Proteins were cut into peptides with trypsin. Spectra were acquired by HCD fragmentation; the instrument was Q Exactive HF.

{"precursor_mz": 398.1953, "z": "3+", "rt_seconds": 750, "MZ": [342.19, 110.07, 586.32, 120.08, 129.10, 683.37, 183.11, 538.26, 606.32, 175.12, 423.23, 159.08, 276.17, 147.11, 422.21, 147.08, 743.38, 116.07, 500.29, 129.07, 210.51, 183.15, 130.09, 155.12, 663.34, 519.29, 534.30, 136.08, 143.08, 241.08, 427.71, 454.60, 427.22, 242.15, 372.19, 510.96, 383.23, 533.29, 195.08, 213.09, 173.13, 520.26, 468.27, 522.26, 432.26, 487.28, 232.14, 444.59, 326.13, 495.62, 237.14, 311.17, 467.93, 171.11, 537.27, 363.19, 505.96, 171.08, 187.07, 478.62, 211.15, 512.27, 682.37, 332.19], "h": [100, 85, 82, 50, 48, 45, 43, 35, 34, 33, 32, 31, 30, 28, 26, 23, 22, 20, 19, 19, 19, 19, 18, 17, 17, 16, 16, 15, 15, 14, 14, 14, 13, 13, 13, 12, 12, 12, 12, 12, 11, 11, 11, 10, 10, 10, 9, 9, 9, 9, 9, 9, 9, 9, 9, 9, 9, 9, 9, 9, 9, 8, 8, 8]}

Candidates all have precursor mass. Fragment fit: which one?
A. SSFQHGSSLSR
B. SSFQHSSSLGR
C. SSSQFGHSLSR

Selected: B, SSFQHSSSLGR. b and y ions that find a matching peak: 4 for A, 7 for B and 1 for C.

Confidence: almost certain, 99%
Peak assignments: 175.12 y1 +R, 232.14 y2 +G, 432.26 y4 +SL, 519.29 y5 +S, 606.32 y6 +S, 743.38 y7 +H, 372.19 y7(2+), 363.19 y7-H2O(2+), 427.22 y8-H2O(2+), 427.71 y8-NH3(2+), 147.08 a2, 110.07 imm(H), 120.08 imm(F)